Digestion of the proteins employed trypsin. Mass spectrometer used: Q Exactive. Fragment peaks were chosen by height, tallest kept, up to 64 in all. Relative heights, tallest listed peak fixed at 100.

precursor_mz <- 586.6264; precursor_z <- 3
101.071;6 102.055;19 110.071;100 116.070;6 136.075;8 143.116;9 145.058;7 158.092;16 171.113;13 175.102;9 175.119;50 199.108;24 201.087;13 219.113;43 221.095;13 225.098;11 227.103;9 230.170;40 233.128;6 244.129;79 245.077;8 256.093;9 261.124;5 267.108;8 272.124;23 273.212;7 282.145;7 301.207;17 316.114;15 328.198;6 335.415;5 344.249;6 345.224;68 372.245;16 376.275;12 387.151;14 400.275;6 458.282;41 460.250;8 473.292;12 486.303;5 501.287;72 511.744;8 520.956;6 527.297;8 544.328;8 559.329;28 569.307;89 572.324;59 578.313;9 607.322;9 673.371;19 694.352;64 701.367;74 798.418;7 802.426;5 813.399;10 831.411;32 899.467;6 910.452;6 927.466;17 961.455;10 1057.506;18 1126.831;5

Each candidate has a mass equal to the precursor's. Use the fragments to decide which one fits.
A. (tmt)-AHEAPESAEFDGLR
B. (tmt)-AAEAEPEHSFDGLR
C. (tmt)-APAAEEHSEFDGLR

Option B, (tmt)-AAEAEPEHSFDGLR. Totals of matched b and y ions: 5 for A, 14 for B and 6 for C.

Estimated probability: 0.99
Assignments:
y1: 175.119
y3: 345.224
y4: 460.250
y5: 607.322
y6: 694.352
y7: 831.411
y9: 1057.506
b1: 301.207
b2: 372.245
b3: 501.287
b4: 572.324
b5: 701.367
b6: 798.418
b7: 927.466
y1-17: 158.092
y3-17: 328.198
y7-18: 813.399
a1: 273.212
a2: 344.249
a3: 473.292
a4: 544.328
a5: 673.371
a7: 899.467
int. GL: 171.113
int. EP-28: 199.108
int. AE: 201.087
int. HS: 225.098
int. EP: 227.103
int. EH: 267.108
int. AEA: 272.124
imm(E): 102.055
imm(H): 110.071
whole tag: 230.170